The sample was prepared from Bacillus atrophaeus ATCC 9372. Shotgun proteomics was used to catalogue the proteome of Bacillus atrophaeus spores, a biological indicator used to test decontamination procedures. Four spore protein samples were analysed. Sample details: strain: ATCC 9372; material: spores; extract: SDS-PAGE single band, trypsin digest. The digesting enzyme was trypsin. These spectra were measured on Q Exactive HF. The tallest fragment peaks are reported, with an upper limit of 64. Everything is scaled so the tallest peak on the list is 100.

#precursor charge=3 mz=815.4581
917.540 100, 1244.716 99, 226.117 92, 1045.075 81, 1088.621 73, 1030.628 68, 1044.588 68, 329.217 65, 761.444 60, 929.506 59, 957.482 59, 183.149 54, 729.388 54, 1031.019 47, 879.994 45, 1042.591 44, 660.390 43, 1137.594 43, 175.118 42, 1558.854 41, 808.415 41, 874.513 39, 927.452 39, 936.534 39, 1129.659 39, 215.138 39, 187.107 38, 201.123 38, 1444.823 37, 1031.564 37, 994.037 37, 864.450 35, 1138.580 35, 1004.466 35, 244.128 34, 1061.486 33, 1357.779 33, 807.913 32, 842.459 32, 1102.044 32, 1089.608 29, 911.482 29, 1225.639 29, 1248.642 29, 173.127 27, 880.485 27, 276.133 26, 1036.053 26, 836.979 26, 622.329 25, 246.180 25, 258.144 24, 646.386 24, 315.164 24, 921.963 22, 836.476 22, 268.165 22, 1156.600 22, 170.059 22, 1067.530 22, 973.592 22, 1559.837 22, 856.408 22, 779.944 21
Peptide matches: unassigned
Observed mass: 2443.352 Da